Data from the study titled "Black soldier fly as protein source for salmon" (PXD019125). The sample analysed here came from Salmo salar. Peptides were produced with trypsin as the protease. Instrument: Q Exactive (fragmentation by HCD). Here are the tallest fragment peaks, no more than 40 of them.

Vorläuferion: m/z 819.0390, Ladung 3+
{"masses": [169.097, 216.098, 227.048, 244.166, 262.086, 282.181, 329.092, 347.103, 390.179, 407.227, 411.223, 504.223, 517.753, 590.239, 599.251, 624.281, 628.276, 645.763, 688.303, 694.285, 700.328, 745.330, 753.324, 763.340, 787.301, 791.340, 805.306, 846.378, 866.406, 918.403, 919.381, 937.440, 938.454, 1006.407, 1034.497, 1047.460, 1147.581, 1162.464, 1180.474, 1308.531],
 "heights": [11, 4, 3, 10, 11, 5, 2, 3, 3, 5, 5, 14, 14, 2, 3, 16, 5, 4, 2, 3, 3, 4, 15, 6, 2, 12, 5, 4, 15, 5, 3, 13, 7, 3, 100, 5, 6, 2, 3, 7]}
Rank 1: TC[+57.0215]KNPSGTC[+57.0215]SSQIPALEGC[+57.0215]YPK [99%]
Mods: carbamidomethylation on C2, carbamidomethylation on C9 and carbamidomethylation on C19
Calculated mass: 2454.0978 Da
Error: -1.1 ppm
Precursor neutral mass: 2454.095 Da
Stretches of unproven order: T1-C2, P5-S6, G18-C19, P21-K22
Assigned peaks:
m/z 244.166: y2
m/z 407.227: y3
m/z 624.281: y5
m/z 753.324: y6
m/z 866.406: y7
m/z 937.440: y8
m/z 1034.497: y9
m/z 517.753: y9++
m/z 1147.581: y10
m/z 262.086: b2
m/z 390.179: b3
m/z 504.223: b4
m/z 688.303: b6
m/z 745.330: b7
m/z 846.378: b8
m/z 1006.407: b9
m/z 1180.474: b11
m/z 1308.531: b12
m/z 1162.464: b11-H2O
m/z 645.763: b12-H2O++
m/z 169.097: internal PA
m/z 216.098: internal SQ
m/z 282.181: internal IPA
m/z 329.092: internal EGC[+57.0215]-H2O
m/z 347.103: internal EGC[+57.0215]
m/z 411.223: internal PALE
m/z 628.276: internal PALEGC[+57.0215]